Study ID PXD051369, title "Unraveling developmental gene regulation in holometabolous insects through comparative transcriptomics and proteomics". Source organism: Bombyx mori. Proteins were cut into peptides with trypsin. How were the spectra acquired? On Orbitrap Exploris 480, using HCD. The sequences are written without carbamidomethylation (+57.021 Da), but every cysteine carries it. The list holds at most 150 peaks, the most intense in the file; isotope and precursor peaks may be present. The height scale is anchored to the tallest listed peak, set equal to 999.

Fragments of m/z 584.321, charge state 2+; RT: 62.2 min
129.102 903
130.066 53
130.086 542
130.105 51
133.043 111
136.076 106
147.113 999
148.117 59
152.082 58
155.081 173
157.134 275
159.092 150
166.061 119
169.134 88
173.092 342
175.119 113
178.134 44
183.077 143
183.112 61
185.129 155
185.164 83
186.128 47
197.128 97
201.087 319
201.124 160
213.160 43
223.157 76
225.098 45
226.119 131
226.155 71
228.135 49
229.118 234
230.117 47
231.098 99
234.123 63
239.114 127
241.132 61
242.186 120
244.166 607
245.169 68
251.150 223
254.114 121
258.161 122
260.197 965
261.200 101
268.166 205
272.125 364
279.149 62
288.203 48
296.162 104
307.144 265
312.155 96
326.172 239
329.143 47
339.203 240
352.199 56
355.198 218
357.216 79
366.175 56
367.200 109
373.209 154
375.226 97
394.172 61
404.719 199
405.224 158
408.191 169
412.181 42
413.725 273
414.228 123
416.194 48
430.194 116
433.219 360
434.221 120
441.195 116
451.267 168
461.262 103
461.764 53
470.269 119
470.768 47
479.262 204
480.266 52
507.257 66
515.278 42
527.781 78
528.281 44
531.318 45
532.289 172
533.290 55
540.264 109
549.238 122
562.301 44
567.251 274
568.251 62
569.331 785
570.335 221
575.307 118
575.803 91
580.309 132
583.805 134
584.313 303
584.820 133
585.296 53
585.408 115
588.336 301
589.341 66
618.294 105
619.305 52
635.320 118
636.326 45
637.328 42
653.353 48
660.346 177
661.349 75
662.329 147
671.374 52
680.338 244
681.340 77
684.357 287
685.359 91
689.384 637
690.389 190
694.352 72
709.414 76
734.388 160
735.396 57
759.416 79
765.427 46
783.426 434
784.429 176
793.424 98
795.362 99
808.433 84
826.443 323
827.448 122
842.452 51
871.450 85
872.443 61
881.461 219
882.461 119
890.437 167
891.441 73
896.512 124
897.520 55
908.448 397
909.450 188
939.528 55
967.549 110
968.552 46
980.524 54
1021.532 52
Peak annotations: y1-H2O+ = 129.102, y1-NH3+ = 130.086, y1-H2O+ 13C = 130.105, y1+ = 147.113, y1+ 13C = 148.117, a2+ = 201.124, b2+ = 229.118, y2-H2O+ = 242.186, y2+ = 260.197, y2+ 13C = 261.200, internal-GVD = 272.125, internal-IHT = 352.199, y3-H2O+ = 357.216, internal-DIH = 366.175, y3+ = 375.226, y8-H2O++ = 404.719, y8-H2O++ 13C = 405.224, y8++ = 413.725, y8++ 13C = 414.228, a4+ = 451.267, y9-H2O++ = 461.262, y9-H2O++ 13C = 461.764, y9++ = 470.269, y9++ 13C = 470.768, b4+ = 479.262, b4+ 13C = 480.266, y10++ = 527.781, y10++ 13C = 528.281, y5+ = 531.318, b5-H2O+ = 562.301, b5+ = 580.309, y6+ = 588.336, y6+ 13C = 589.341, y7-H2O+ = 671.374, y7+ = 689.384, y7+ 13C = 690.389, b7+ = 694.352, a8+ = 765.427, b8+ = 793.424, y8-H2O+ = 808.433, y8+ = 826.443, y8+ 13C = 827.448, b9-H2O+ = 890.437, b9-H2O+ 13C = 891.441, b9+ = 908.448, b9+ 13C = 909.450, y9+ = 939.528, b10+ = 1021.532
Peptide call: LDIHTGGVDLK (confidence 99%)
Theoretical neutral mass: 1166.6295 Da | Bonds covered: 10 of 10 | Order taken from the database: none